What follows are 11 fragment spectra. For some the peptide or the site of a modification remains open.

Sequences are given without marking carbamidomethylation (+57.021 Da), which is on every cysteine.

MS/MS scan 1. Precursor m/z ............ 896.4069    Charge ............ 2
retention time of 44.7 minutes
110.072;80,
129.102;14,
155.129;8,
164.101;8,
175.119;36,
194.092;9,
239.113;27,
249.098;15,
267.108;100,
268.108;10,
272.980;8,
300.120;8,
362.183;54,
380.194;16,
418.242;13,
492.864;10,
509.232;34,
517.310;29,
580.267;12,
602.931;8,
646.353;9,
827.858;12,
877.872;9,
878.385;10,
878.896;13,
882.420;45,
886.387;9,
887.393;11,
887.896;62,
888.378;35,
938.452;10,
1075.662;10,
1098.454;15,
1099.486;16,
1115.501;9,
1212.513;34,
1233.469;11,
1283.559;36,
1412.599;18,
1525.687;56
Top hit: HELQ[+0.9840]ANCYEEVKDR
ID confidence: firm
Formula: C74H114N22O28S
Monoisotopic mass: 1790.7894 Da
Marked peaks: 267.108 b2, 110.072 Imm-H, 887.896 prec-NH3^2, 1525.687 y12, 362.183 b3-H2O, 175.119 y1, 1283.559 y10, 509.232 b4, 1212.513 y9, 517.310 y4, 239.113 a2, 1412.599 y11, 380.194 b3, 249.098 b2-H2O, 418.242 y3, 580.267 b5, 827.858 y13^2, 887.393 prec-H2O^2, 938.452 y7, 646.353 y5

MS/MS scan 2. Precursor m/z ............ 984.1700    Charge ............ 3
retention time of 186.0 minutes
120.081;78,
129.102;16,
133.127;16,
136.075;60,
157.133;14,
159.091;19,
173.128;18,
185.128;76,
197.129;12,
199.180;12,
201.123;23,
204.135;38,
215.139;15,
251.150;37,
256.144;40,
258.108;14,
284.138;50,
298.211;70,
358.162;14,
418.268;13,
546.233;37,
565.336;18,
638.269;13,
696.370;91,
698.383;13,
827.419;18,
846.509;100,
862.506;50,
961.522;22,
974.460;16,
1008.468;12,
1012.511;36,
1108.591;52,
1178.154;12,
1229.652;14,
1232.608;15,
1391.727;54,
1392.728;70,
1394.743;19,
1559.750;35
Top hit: AIIISGGPN[+0.9840]SVYAEDAPWFDPAIFTIGK
ID confidence: tentative
Other contenders: AIIISGGPNSVYAEDAPWFDPAIFTIGK isolated at M+1 - speculative
Marked peaks, taking the likeliest candidate: 846.509 y8, 696.370 y12^2, 120.081 Imm-F, 185.128 b2, 1392.728 y12+i, 298.211 b3, 136.075 Imm-Y, 1391.727 y12, 1108.591 y10, 284.138 internal PW, 256.144 internal PW-CO, 204.135 y2, 546.233 internal PWFD, 1559.750 b16, 201.123 y4-NH3^2, 961.522 y9, 159.091 Imm-W, 565.336 y5, 129.102 y1-H2O, 215.139 internal TI, 157.133 a2, 418.268 y4, 197.129 internal TI-H2O

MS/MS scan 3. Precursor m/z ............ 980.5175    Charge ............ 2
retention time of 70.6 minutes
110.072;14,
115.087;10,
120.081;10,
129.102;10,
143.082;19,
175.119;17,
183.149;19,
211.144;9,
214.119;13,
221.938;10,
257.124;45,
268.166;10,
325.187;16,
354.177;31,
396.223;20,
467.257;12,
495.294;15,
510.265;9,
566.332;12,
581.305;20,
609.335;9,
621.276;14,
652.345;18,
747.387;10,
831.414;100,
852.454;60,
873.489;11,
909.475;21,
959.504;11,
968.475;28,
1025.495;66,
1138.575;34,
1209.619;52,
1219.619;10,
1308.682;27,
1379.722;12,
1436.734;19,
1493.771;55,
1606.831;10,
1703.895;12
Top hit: [+43.0058]-VNPLGGAVALGHPLGCTGAR
ID confidence: firm
Formula: C83H138N28O25S
Monoisotopic mass: 1959.0109 Da
Marked peaks: 831.414 y8, 1025.495 y10, 852.454 y18^2, 1493.771 y16, 1209.619 y12, 257.124 b2, 1138.575 y11, 354.177 b3, 968.475 y9, 1308.682 y13, 909.475 y19^2, 581.305 b6, 396.223 internal PLGGA, 143.082 b1, 183.149 internal PL-CO, 1436.734 y15, 652.345 b7, 175.119 y1, 325.187 internal NPL, 495.294 internal PLGGAV, 110.072 Imm-H, 621.276 y6, 1703.895 y18, 467.257 b4, 1379.722 y14, 747.387 y16^2, 115.087 a1, 1606.831 y17, 268.166 internal PLG, 211.144 internal PL

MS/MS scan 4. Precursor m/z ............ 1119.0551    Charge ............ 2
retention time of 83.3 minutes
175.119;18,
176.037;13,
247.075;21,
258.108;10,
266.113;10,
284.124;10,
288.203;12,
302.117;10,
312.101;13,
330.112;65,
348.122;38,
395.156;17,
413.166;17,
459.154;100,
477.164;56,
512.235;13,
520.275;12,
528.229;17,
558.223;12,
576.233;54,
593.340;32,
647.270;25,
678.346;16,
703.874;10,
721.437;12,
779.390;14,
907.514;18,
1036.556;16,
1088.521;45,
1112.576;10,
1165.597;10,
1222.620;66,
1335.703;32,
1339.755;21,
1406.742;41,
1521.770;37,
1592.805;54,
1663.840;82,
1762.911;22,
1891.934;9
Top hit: [+42.0106]-MATEVAADALGEEWKGYVVR
ID confidence: good
Formula: C99H153N25O32S
Monoisotopic mass: 2236.0834 Da
Marked peaks: 1663.840 y15, 1222.620 y10, 1592.805 y14, 1406.742 y12, 1521.770 y13, 1335.703 y11, 593.340 y5, 1762.911 y16, 175.119 y1, 907.514 y7, 1036.556 y8, 721.437 y6, 258.108 internal AAD, 1165.597 y9, 703.874 y12^2

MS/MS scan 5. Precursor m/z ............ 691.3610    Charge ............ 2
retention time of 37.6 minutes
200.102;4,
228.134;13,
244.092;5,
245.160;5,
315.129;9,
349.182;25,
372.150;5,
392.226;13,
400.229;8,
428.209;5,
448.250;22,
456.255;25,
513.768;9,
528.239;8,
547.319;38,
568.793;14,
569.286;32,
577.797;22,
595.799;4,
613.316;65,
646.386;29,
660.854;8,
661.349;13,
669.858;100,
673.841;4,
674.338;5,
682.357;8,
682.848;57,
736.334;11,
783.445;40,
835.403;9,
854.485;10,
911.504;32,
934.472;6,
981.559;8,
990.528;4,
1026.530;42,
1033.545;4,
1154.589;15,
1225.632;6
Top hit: [+43.0058]-LAQDGAHVVVSSR
ID confidence: firm
Formula: C57H96N20O20
Monoisotopic mass: 1380.7110 Da
Marked peaks: 613.316 y12^2, 682.848 prec-NH3^2, 1026.530 y10, 783.445 y7, 547.319 y5, 911.504 y9, 569.286 y11-NH3^2, 646.386 y6, 349.182 y3, 456.255 y9^2, 577.797 y11^2, 448.250 y4, 1154.589 y11, 568.793 y11-H2O^2, 392.226 y7^2, 228.134 b2, 736.334 b7, 854.485 y8, 513.768 y10^2, 315.129 internal AQD, 835.403 b8, 682.357 prec-H2O^2, 528.239 b5, 934.472 b9, 1225.632 y12, 372.150 internal AQDG, 244.092 internal QD, 200.102 internal AQ, 1033.545 b10

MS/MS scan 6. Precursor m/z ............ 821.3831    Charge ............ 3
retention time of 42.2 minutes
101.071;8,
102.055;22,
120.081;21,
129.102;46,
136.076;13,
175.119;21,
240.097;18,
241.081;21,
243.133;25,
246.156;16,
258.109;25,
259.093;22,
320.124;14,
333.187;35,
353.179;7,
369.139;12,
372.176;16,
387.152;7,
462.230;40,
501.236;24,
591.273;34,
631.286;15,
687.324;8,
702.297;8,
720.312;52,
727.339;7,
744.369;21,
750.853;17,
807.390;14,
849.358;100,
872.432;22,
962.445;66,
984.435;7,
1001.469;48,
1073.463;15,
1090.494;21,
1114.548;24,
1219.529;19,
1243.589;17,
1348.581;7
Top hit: KMQQ[+0.9840]NIQELEEQLEEEESAR
ID confidence: speculative
Other contenders: KMQ[+0.9840]QNIQELEEQLEEEESAR - speculative; KMQQN[+0.9840]IQELEEQLEEEESAR - speculative
Marked peaks, taking the likeliest candidate: 849.358 y7, 962.445 y8, 720.312 y6, 1001.469 b8, 462.230 y4, 333.187 y3, 591.273 y5, 258.109 internal QQ[+0.9840], 243.133 internal EL, 501.236 b8^2, 1114.548 b9, 259.093 internal EE, 872.432 b7, 102.055 Imm-E, 1090.494 y9, 744.369 b6, 241.081 internal EE-H2O, 175.119 y1, 1219.529 y10, 1243.589 b10, 750.853 b12^2, 372.176 internal ELE, 246.156 y2, 631.286 b5, 1073.463 y9-NH3, 807.390 b13^2, 369.139 internal EEQ-H2O, 101.071 Imm-Q, 702.297 y6-H2O, 1348.581 y11, 727.339 b6-NH3, 984.435 b8-NH3, 387.152 internal EEQ

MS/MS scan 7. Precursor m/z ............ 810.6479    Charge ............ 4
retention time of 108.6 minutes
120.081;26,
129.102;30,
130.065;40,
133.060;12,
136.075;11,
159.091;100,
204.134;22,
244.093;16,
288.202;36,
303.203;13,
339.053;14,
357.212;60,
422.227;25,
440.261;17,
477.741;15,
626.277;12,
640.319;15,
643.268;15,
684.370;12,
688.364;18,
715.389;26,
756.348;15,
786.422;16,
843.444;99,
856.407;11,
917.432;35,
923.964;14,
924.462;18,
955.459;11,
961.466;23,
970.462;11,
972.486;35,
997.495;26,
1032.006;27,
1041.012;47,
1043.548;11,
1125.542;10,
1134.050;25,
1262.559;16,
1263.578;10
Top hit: KLDPGSEETQTLVREYFSWEGAFQHVGK isolated at M+1
ID confidence: good
Formula: C146H216N38O46
Monoisotopic mass: 3237.5731 Da
Marked peaks: 159.091 Imm-W, 843.444 y8, 357.212 b3, 1041.012 b18^2, 972.486 y9, 129.102 y1-H2O, 1032.006 b18-H2O^2, 715.389 y6, 997.495 b17^2, 120.081 Imm-F, 422.227 y8^2, 1134.050 b19^2, 961.466 y25^3, 204.134 y2, 924.462 b16^2+i, 440.261 y4, 786.422 y7, 477.741 y9-H2O^2, 923.964 b16^2, 303.203 y3, 136.075 Imm-Y, 856.407 b8, 970.462 y16^2, 955.459 y9-NH3, 1125.542 b19-NH3^2

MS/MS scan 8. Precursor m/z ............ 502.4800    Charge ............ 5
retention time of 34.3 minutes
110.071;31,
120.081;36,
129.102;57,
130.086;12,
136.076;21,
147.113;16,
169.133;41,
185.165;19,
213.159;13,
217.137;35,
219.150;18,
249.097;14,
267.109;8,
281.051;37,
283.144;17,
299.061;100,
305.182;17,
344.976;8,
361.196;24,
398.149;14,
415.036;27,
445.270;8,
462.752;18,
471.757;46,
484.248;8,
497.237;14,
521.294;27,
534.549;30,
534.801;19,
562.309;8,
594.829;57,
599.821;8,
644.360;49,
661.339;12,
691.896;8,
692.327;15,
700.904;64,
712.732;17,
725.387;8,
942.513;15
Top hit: IMEHAGKNQVLVFVHSRKETGK
ID confidence: good
Formula: C110H182N34O31S
Monoisotopic mass: 2507.3431 Da
Marked peaks: 700.904 y12^2, 594.829 y10^2, 129.102 y1-H2O, 644.360 y11^2, 471.757 y8^2, 120.081 Imm-F, 217.137 a2, 110.071 Imm-H, 521.294 y9^2, 185.165 internal VL-CO, 462.752 y8-H2O^2, 305.182 y3, 147.113 y1, 942.513 y8, 249.097 internal EH-H2O, 398.149 internal MEH, 213.159 internal VL, 130.086 y1-NH3, 267.109 internal EH, 691.896 y12-H2O^2, 725.387 b13-H2O^2

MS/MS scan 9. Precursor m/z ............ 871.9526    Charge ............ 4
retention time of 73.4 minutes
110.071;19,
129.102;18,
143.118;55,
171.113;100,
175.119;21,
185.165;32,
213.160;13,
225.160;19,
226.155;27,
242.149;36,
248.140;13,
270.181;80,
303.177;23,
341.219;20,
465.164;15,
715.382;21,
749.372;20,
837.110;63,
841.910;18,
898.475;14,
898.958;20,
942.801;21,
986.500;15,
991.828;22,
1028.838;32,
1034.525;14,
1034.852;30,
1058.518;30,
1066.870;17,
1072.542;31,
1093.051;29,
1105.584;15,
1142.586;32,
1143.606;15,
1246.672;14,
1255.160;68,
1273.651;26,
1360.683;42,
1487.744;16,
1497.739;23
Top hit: VAVIQFSDDPKVEFLLNAHSSKDEVQNAVQR isolated at M+1
ID confidence: good
Formula: C153H243N43O50
Monoisotopic mass: 3482.7794 Da
Marked peaks: 171.113 b2, 270.181 b3, 1255.160 y22^2, 837.110 y22^3, 143.118 a2, 1360.683 y12, 242.149 internal IQ, 1142.586 y20^2, 185.165 internal VI-CO, 1072.542 b10, 1034.852 y27^3+i, 1058.518 y9, 1093.051 y19^2, 226.155 internal PK, 1273.651 y11, 1497.739 y13, 303.177 y2, 991.828 y26^3, 175.119 y1, 715.382 y6, 942.801 y25^3, 341.219 internal VIQ, 749.372 y13^2, 110.071 Imm-H, 841.910 y15^2, 465.164 internal FSDD, 1034.525 y27^3, 213.160 internal VI

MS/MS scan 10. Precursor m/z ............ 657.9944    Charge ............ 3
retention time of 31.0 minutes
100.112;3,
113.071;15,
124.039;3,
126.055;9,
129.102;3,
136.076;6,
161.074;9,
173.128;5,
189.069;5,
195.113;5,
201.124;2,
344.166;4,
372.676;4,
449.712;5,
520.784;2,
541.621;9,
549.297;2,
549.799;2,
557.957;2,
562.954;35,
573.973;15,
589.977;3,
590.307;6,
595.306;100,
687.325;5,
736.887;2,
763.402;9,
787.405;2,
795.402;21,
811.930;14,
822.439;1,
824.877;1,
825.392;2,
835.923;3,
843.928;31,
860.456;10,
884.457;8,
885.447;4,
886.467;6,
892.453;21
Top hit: GMPPPLRGGPGGPGGPGGPM[+15.9949]GR
ID confidence: good
Formula: C83H134N28O24S2
Monoisotopic mass: 1970.9567 Da
Marked peaks: 595.306 y20^3, 562.954 y19^3, 843.928 y19^2, 892.453 y20^2, 795.402 y18^2, 811.930 y19-CH4SO^2, 860.456 y20-CH4SO^2, 161.074 a2, 763.402 y18-CH4SO^2, 189.069 b2, 687.325 y7, 449.712 y10^2, 344.166 y7^2, 372.676 y8^2

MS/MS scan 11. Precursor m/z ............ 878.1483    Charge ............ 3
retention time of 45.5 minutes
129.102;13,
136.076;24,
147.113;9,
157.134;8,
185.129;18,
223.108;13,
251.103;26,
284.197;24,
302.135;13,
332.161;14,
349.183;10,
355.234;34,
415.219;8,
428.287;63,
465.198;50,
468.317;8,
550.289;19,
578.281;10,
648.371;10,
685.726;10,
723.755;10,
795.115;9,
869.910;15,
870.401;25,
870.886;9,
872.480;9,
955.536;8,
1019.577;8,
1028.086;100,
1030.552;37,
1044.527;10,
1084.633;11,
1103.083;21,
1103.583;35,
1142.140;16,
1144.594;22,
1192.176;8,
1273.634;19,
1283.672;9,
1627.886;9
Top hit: YSVDIPLDKTVVNKDVFRDPALK
ID confidence: good
Formula: C120H194N30O36
Monoisotopic mass: 2631.4272 Da
Marked peaks: 1028.086 y18^2, 428.287 y4, 465.198 b4, 1103.583 b19^2+i, 251.103 b2, 136.076 Imm-Y, 1103.083 b19^2, 550.289 a5, 185.129 internal AL, 1142.140 y20^2, 332.161 b3-H2O, 302.135 internal SVD, 223.108 a2, 129.102 y1-H2O, 1084.633 y19^2, 578.281 b5, 872.480 prec-NH3^3, 147.113 y1, 415.219 internal SVDI, 157.134 internal AL-CO, 1019.577 y18-NH3^2

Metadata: The sample analysed here came from Homo sapiens. Cleaved with trypsin. Fragmentation: HCD.